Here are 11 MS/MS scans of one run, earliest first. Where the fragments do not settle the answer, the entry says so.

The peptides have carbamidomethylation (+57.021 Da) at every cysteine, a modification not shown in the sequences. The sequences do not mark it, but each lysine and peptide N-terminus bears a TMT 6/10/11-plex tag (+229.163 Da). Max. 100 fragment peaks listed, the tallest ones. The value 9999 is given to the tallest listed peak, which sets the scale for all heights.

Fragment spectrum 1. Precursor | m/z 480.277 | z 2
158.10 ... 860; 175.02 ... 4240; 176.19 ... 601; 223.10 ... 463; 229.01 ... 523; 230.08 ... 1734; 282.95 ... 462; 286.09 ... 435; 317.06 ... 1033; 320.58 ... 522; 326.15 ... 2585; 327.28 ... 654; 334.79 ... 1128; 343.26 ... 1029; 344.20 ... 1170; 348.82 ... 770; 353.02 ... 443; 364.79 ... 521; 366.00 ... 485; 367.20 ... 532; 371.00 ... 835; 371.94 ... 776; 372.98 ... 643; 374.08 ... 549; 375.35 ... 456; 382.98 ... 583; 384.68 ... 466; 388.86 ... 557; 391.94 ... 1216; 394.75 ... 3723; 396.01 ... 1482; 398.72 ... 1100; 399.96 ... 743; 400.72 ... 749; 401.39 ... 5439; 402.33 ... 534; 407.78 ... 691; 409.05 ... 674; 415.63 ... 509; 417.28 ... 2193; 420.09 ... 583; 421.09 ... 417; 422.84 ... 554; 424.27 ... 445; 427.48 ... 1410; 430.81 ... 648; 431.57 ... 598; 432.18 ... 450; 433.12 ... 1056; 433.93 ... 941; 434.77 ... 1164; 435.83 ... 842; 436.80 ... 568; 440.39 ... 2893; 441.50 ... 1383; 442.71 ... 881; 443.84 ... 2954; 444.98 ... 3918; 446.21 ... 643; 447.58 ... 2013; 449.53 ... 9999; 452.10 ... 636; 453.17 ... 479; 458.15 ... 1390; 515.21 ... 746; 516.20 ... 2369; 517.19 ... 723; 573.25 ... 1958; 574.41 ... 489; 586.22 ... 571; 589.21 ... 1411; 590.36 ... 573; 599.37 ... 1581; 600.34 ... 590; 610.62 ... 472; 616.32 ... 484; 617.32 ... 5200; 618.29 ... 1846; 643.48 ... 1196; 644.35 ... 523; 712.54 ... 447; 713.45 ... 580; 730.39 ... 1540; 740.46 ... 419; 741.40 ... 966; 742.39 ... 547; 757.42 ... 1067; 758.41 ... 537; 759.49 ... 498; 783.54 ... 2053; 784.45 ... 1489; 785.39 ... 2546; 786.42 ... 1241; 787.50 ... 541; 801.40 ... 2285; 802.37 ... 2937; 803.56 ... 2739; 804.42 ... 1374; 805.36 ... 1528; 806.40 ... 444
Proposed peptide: SGAATPAR
Chance of being right: 75%
Runners-up: something unlisted 25%
Peaks accounted for:
175.02	y1
343.26	y3
515.21	y5
586.22	y6
317.06	b1
444.98	b3
516.20	b4
617.32	b5
785.39	b7
229.01	y2-NH3
417.28	a3
517.19	b4+i
618.29	b5+i
786.42	b7+i

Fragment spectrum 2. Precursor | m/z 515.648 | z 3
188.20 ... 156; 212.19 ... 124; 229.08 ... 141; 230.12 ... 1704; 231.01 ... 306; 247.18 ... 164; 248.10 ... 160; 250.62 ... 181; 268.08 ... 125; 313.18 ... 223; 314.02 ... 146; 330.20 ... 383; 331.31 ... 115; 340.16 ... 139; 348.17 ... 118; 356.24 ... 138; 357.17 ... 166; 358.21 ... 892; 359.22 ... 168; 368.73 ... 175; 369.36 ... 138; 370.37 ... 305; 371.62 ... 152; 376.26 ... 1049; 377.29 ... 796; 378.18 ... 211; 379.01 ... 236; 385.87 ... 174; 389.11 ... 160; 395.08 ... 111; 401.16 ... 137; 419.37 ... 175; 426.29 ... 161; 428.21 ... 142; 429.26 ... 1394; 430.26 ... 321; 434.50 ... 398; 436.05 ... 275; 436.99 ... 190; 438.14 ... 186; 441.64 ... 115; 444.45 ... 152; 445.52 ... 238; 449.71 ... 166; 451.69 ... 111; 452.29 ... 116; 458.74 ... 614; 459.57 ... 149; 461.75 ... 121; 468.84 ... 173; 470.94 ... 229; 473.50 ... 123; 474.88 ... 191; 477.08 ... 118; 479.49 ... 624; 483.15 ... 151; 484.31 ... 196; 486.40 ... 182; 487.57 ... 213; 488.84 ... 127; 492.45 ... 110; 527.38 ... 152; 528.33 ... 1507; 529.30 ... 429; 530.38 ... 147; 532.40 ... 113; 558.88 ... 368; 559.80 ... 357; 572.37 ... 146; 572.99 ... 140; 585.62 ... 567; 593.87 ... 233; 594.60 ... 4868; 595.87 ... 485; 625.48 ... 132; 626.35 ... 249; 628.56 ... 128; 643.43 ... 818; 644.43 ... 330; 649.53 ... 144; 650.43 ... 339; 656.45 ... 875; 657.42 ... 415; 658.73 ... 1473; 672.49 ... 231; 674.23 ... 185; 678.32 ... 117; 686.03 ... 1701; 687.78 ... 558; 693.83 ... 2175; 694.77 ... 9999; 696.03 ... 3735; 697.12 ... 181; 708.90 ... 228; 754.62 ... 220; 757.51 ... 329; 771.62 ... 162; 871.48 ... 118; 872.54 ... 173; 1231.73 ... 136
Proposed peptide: QAVQTQQRK
Chance of being right: 80%
Runners-up: something unlisted 20%
Peaks accounted for:
376.26	y1
445.52	y5²⁺
558.88	y7²⁺
594.60	y8²⁺
358.21	b1
429.26	b2
528.33	b3
656.45	b4
757.51	b5
643.43	y3-NH3
370.37	b5-H2O²⁺
330.20	a1
359.22	b1+i
430.26	b2+i
529.30	b3+i
644.43	y3-NH3+i
657.42	b4+i

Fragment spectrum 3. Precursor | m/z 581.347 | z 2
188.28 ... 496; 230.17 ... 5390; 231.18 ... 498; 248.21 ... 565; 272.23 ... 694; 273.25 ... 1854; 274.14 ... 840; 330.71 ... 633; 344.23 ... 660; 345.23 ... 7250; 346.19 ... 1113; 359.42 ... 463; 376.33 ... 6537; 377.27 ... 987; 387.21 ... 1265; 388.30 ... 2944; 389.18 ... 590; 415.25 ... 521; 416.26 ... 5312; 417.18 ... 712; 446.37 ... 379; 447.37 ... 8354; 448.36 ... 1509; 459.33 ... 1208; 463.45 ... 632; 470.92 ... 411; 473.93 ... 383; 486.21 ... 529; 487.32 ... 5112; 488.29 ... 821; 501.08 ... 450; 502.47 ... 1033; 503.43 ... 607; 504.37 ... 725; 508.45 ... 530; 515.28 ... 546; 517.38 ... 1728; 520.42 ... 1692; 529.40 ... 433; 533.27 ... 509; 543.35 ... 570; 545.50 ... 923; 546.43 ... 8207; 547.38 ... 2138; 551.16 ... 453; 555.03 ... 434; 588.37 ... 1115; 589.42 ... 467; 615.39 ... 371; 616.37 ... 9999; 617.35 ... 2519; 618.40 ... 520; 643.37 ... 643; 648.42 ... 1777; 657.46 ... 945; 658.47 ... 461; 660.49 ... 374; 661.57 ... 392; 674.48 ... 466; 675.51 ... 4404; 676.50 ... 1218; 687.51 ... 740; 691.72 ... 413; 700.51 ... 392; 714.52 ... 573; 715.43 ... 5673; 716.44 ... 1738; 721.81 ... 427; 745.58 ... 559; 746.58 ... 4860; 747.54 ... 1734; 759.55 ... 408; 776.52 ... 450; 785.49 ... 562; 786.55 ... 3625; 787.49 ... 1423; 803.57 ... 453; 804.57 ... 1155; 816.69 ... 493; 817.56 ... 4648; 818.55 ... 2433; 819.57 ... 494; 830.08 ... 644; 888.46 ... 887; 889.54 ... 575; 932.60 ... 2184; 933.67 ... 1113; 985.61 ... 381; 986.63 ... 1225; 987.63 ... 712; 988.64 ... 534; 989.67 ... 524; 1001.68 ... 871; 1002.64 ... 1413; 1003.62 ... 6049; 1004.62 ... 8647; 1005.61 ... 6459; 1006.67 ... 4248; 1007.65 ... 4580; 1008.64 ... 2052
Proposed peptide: DAAEVAK
Chance of being right: 90%
Peaks accounted for:
376.33	y1
447.37	y2
546.43	y3
675.51	y4
746.58	y5
817.56	y6
345.23	b1
416.26	b2
487.32	b3
616.37	b4
715.43	b5
786.55	b6
529.40	y3-NH3
657.46	y4-H2O
388.30	a2
459.33	a3
588.37	a4
377.27	y1+i
417.18	b2+i
448.36	y2+i
488.29	b3+i
547.38	y3+i
617.35	b4+i
676.50	y4+i
716.44	b5+i
747.54	y5+i
787.49	b6+i
818.55	y6+i

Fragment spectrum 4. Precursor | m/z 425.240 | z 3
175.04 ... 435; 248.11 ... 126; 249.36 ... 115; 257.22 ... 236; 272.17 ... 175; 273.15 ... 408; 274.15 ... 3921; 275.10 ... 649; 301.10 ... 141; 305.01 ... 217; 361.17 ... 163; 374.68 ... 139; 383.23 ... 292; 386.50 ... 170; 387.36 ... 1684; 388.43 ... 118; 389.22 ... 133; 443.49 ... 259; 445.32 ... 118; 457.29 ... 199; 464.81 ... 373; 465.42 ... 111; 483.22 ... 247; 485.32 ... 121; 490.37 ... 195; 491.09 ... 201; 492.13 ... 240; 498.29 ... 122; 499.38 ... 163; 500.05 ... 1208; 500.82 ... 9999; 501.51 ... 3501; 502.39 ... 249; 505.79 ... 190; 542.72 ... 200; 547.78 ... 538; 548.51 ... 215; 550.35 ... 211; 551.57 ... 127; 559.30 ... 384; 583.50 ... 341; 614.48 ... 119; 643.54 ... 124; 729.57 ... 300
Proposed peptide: unassigned

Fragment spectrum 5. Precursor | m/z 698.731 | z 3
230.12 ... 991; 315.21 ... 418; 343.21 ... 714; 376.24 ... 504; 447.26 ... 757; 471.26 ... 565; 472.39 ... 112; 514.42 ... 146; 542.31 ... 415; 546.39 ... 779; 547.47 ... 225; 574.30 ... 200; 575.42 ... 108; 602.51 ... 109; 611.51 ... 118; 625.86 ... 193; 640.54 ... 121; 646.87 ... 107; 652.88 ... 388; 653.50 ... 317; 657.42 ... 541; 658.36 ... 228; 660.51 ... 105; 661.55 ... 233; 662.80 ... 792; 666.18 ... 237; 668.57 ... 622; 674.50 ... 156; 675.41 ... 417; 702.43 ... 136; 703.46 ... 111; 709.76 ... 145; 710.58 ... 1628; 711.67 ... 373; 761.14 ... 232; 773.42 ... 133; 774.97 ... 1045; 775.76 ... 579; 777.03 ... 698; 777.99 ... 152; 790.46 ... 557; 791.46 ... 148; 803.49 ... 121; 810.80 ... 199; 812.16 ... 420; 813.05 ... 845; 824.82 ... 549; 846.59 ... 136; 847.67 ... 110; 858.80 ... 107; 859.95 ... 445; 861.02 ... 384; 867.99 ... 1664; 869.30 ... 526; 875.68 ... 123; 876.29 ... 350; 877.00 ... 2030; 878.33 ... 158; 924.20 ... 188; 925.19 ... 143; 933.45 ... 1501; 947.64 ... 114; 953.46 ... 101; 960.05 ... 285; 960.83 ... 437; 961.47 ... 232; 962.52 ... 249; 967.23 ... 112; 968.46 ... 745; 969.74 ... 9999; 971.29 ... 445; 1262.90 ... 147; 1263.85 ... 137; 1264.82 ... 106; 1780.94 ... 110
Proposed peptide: IQACGSTKDEVAK
Chance of being right: 99%
Peaks accounted for:
376.24	y1
447.26	y2
546.39	y3
675.41	y4
790.46	y5
574.30	y6²⁺
668.57	y8²⁺
777.03	y10²⁺
876.29	y12²⁺
343.21	b1
471.26	b2
542.31	b3
652.88	b8²⁺
710.58	b9²⁺
774.97	b10²⁺
859.95	b12²⁺
657.42	y4-H2O
315.21	a1
472.39	b2+i
547.47	y3+i
791.46	y5+i

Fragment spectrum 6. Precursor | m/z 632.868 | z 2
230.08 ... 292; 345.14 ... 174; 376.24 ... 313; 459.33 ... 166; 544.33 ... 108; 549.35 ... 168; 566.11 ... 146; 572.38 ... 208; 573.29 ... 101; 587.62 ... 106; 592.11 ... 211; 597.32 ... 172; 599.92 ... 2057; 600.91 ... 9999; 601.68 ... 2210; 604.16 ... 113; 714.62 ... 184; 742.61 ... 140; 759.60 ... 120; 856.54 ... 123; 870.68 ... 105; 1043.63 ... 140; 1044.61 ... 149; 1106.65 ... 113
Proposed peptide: unassigned

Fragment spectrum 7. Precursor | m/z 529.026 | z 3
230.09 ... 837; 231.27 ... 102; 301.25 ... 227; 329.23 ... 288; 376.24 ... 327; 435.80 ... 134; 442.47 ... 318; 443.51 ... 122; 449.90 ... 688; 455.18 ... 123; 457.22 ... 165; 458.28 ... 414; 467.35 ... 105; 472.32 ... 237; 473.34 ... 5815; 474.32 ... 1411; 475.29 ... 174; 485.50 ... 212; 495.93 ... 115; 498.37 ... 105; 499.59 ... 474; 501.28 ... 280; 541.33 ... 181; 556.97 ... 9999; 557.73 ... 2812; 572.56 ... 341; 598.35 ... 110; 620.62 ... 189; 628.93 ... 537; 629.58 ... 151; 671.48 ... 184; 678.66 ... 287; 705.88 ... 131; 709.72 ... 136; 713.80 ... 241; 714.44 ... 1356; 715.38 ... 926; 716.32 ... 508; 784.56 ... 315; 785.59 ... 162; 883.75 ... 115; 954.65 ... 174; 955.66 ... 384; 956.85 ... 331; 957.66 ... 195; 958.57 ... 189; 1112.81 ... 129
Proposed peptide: VLVKVDPK
Chance of being right: 95%
Peaks accounted for:
376.24	y1
473.34	y2
572.56	y6²⁺
628.93	y7²⁺
329.23	b1
442.47	b2
449.90	b4²⁺
499.59	b5²⁺
556.97	b6²⁺
301.25	a1
443.51	b2+i
474.32	y2+i

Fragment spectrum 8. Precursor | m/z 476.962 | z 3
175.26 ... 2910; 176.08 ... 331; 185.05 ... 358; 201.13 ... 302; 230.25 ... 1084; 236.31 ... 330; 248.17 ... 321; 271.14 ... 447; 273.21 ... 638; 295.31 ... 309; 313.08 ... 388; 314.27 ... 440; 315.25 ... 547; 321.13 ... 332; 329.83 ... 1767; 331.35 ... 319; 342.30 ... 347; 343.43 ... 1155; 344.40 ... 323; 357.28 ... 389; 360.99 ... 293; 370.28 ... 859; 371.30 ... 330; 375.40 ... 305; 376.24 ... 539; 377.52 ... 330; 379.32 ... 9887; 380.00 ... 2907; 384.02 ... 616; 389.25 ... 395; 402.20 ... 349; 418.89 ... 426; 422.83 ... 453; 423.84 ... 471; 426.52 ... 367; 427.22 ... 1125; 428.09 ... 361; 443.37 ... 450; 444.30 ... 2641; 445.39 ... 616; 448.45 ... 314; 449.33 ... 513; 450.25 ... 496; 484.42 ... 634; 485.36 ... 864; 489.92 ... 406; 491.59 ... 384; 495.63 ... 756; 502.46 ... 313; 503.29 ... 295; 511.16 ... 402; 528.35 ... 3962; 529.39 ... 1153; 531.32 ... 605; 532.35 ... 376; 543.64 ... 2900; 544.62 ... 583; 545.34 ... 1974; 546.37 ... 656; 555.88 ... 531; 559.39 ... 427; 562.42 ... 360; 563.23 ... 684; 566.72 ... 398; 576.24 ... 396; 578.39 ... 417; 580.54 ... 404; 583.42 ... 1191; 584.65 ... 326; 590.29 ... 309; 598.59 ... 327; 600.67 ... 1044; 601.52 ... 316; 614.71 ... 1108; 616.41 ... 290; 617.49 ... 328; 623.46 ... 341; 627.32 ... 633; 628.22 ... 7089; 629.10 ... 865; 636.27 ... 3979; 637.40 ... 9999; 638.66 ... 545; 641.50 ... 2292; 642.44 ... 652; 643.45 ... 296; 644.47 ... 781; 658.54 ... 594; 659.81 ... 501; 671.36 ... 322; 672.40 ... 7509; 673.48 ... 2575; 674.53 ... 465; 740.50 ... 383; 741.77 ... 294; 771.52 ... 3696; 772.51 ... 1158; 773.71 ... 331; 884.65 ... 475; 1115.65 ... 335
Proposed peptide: LEAEVLTLRR
Chance of being right: 98%
Peaks accounted for:
175.26	y1
331.35	y2
545.34	y4
658.54	y5
329.83	y5²⁺
379.32	y6²⁺
343.43	b1
672.40	b4
771.52	b5
884.65	b6
628.22	b9²⁺
427.22	y3-NH3
528.35	y4-NH3
641.50	y5-NH3
370.28	y6-H2O²⁺
444.30	y3 or a2
543.64	b3 or y9²⁺
428.09	y3-NH3+i
529.39	y4-NH3+i
546.37	y4+i
642.44	y5-NH3+i
673.48	b4+i
772.51	b5+i

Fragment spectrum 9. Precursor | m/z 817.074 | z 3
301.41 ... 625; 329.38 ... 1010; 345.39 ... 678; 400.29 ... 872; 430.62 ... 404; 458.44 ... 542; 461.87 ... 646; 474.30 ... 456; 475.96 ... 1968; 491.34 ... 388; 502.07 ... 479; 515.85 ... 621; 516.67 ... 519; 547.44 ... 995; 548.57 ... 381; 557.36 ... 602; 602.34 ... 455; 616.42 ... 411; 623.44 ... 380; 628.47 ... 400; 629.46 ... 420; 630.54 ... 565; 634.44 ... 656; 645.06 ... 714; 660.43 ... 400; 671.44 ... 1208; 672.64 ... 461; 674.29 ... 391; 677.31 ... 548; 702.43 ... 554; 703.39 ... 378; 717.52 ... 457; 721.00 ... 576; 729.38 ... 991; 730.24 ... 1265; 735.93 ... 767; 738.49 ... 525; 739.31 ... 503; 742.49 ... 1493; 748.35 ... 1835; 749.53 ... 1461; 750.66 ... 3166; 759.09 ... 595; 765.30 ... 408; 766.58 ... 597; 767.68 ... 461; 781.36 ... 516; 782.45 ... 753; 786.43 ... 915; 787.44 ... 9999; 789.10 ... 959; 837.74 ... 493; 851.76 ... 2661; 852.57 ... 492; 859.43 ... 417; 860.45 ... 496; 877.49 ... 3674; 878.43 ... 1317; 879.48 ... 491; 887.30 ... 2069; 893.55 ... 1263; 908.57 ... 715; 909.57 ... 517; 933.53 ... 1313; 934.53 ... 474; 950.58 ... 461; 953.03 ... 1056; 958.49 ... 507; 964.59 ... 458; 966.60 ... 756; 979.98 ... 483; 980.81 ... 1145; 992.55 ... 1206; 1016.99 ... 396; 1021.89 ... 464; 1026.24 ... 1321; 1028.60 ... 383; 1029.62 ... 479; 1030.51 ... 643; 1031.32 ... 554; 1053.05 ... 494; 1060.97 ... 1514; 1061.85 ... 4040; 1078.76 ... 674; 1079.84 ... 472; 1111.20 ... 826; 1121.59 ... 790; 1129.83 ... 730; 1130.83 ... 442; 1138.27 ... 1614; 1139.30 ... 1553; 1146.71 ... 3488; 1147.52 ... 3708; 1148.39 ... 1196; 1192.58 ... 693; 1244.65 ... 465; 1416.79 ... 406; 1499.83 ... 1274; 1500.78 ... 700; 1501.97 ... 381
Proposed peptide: VAFSCRPPLAEDEAWTTNR
Chance of being right: 99%
Peaks accounted for:
491.34	y4
677.31	y5
748.35	y6
877.49	y7
992.55	y8
1121.59	y9
1192.58	y10
1499.83	y13
750.66	y13²⁺
908.57	y15²⁺
1060.97	y18²⁺
329.38	b1
400.29	b2
547.44	b3
634.44	b4
950.58	b6
475.96	b6²⁺
729.38	b11²⁺
851.76	b13²⁺
887.30	b14²⁺
1138.27	b18²⁺
660.43	y5-NH3
859.43	y7-H2O
616.42	b4-H2O
933.53	b6-NH3
1029.62	b7-H2O
301.41	a1
548.57	b3+i
878.43	y7+i
934.53	b6-NH3+i
1500.78	y13+i

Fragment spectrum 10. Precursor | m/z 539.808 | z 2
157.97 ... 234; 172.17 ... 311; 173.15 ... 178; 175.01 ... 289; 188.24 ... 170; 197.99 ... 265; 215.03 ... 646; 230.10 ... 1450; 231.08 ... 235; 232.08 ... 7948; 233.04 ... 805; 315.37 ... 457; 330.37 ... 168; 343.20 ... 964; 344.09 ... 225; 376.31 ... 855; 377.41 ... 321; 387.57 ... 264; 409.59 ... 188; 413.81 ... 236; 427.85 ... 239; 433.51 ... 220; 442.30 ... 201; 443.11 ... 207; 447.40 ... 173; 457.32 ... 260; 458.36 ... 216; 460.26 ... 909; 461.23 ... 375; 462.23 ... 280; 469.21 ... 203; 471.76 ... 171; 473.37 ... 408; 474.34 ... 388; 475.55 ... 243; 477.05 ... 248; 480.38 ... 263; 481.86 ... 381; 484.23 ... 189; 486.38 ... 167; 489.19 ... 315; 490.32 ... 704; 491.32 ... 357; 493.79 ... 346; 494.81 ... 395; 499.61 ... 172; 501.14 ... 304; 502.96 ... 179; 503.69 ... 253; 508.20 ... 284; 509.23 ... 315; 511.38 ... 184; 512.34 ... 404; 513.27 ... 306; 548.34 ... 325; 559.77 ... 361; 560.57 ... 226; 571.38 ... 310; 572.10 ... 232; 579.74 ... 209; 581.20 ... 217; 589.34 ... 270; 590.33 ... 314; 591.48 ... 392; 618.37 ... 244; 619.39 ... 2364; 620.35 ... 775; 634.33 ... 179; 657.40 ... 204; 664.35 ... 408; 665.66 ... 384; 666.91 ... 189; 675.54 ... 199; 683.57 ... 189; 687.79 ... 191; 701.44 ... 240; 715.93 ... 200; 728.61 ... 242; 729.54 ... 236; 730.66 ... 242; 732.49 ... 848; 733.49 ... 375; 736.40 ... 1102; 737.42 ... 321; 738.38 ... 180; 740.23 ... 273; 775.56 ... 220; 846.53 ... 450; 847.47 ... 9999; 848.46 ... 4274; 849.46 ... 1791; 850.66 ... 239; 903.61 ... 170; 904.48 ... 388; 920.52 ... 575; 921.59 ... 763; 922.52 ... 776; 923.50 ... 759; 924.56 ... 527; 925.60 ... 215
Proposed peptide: LFELDGR
Chance of being right: 80%
Runners-up: something unlisted 20%
Peaks accounted for:
232.08	y2
460.26	y4
589.34	y5
736.40	y6
343.20	b1
490.32	b2
619.39	b3
732.49	b4
847.47	b5
904.48	b6
442.30	y4-H2O
571.38	y5-H2O
461.23	y4+i
620.35	b3+i
733.49	b4+i
737.42	y6+i
848.46	b5+i

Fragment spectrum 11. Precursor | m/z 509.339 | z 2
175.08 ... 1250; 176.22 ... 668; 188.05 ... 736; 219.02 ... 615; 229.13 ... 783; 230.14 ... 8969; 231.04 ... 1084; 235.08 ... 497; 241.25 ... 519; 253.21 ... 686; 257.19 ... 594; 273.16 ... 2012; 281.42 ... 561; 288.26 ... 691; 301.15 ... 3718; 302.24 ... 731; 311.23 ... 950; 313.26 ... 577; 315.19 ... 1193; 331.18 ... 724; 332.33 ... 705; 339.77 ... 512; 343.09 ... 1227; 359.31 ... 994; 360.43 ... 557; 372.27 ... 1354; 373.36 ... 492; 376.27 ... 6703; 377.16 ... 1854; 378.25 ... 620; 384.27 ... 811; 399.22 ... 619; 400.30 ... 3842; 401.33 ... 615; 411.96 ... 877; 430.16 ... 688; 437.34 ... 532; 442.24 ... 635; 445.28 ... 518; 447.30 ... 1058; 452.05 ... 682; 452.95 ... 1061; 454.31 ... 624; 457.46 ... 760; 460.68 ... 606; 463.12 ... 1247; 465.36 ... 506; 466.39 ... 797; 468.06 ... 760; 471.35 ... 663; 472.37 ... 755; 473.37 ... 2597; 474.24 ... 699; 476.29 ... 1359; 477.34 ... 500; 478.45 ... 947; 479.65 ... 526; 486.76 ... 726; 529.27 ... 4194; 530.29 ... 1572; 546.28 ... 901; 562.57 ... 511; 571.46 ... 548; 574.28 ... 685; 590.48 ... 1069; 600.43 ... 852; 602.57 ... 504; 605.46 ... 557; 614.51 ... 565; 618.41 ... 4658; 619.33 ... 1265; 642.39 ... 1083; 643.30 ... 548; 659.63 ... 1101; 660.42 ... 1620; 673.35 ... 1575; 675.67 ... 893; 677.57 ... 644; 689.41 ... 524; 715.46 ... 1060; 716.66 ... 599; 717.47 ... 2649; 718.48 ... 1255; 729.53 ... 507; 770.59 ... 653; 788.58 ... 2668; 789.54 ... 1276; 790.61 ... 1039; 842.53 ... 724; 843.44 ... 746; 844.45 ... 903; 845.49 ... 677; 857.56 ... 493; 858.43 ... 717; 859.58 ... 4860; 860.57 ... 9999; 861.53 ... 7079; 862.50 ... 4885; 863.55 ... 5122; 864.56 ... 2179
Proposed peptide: no reliable match

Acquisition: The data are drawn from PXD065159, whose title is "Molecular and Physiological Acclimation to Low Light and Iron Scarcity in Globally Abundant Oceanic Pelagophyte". organism=Pelagomonas calceolata. Cell pellets lysed, proteins reduced, alkylated, trypsin digested, C18 desalted, TMT10plex labelled with pooled reference channels, five sets fractionated by high-pH C18 and analysed on an LTQ Orbitrap Velos. The sample: strain: CCMP1756; material: cells; medium: Aquil synthetic seawater; mixed conditions: iron replete, deplete and resupply at high and low light, day and night, plus pooled reference; fraction: 10. Protein digestion was performed with trypsin. The mass spectrometer used was LTQ Orbitrap Velos, with CID as the fragmentation method. The fragment scans are low resolution (about ±0.5 m/z).